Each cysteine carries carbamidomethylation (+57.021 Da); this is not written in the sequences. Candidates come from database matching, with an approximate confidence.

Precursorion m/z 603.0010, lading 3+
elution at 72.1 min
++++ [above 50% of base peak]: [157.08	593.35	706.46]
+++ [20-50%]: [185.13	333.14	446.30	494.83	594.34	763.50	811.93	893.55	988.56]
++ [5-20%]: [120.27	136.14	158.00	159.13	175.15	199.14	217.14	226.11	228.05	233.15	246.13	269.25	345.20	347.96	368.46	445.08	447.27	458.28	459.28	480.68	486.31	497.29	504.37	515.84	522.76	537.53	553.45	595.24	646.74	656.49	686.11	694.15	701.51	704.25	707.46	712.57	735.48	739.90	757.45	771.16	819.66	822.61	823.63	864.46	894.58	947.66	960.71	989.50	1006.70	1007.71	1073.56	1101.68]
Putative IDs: {"SLREGGYPGAILFLSAR": "very strong"}
PTMs: none
Elemental formula: C82H131N23O23
Theoretical neutral mass: 1805.9788 Da
Cleavages seen: 11 of 16
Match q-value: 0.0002
Precursor neutral mass: 1805.981 Da
Residues whose order the peaks leave open: S1-E4, G5-Y7
Peak identities:
ion	m/z
imm. Y	136.14
y1-H2O	157.08
y1	175.15
y2	246.13
y3	333.14
y4	446.30
y4 isotope	447.27
a4	458.28
b9++	459.28
b4	486.31
b10++	494.83
y10++	522.76
y5	593.35
y5 isotope	594.34
y6	706.46
y6 isotope	707.46
b7	763.50
y7	819.66
y9	947.66
b10	988.56
b10 isotope	989.50
a11	1073.56
b11	1101.68

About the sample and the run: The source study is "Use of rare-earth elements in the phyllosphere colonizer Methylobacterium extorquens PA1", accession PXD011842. Sample species: Methylorubrum extorquens PA1. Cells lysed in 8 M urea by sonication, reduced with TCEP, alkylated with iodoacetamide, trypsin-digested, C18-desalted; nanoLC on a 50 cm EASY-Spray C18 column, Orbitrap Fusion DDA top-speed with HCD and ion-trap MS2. Recorded for this sample: strain: PA1; material: bacterial cells. The sample was digested using trypsin. MS instrument: Orbitrap Fusion | fragmentation: HCD. Fragments were measured at unit resolution, so match them within 0.5 m/z.